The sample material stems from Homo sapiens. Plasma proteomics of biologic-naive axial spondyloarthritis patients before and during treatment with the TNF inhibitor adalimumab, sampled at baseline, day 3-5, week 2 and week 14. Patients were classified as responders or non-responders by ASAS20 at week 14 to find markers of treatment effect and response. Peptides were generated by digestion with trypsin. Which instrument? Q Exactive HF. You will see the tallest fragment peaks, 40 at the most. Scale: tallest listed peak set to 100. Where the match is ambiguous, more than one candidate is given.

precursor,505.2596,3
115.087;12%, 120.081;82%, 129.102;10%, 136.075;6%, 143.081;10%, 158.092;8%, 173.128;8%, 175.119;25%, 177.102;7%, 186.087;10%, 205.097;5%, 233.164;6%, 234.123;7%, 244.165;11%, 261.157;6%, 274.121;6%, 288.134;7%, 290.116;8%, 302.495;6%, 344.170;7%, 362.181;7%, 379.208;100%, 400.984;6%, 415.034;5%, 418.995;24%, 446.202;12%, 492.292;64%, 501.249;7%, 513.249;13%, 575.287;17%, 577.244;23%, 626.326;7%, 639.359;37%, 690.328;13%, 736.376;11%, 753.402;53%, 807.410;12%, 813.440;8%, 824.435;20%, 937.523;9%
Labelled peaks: 175.12 (y1); 379.21 (y3); 492.29 (y4); 639.36 (y5); 753.40 (y6); 824.44 (y7); 937.52 (y8); 143.08 (b2); 290.12 (b3); 446.20 (b5); 577.24 (b6); 690.33 (b7); 158.09 (y1-NH3); 362.18 (y3-NH3); 736.38 (y6-NH3); 807.41 (y7-NH3); 513.25 (b6-CH4SO); 626.33 (b7-CH4SO); 115.09 (a2); 177.10 (int GF-CO); 186.09 (int AN); 205.10 (int GF); 233.16 (int FL-CO); 261.16 (int FL); 288.13 (int VGM); 120.08 (Imm-F)
First choice: AAM(+15.99)VGMLANFLGFR [high, 85%] or AAMVGM(+15.99)LANFLGFR [very low, 15%]
The doubt is over which residue is modified.
Modifications: oxidation on M3
Explained intensity: 82%
Species: Homo sapiens